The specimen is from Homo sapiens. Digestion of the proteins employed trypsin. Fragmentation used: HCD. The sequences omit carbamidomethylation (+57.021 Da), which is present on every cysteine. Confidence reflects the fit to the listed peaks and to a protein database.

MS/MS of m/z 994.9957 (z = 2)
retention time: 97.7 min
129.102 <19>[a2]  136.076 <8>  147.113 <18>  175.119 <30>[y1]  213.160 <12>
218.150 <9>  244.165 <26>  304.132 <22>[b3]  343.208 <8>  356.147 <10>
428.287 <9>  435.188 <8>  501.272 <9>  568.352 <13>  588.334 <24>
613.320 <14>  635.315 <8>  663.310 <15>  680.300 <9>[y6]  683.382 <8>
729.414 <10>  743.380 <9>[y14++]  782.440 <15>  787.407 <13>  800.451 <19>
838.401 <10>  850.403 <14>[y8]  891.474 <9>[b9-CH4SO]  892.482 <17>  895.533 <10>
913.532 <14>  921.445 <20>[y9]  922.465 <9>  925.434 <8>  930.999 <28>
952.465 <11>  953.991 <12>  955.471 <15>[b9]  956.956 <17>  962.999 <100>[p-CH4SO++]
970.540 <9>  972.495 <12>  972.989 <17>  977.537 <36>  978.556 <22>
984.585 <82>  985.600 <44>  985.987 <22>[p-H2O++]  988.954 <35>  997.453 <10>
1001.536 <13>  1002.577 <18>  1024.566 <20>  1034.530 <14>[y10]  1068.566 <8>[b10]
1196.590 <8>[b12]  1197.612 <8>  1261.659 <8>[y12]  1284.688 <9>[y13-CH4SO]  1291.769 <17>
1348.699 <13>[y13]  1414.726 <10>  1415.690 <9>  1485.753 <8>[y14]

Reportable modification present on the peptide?
Affirmative: oxidation on M3 and oxidation on M16.

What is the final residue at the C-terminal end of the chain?
Arginine (R).

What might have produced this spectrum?
1) GVM[Oxidation]ISHSNIIAGITGM[Oxidation]AER [99%]

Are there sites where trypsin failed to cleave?
None were missed.

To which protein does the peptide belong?
Fatty acid CoA ligase Acsl3 (ACSL3, O95573), residues 296 to 314.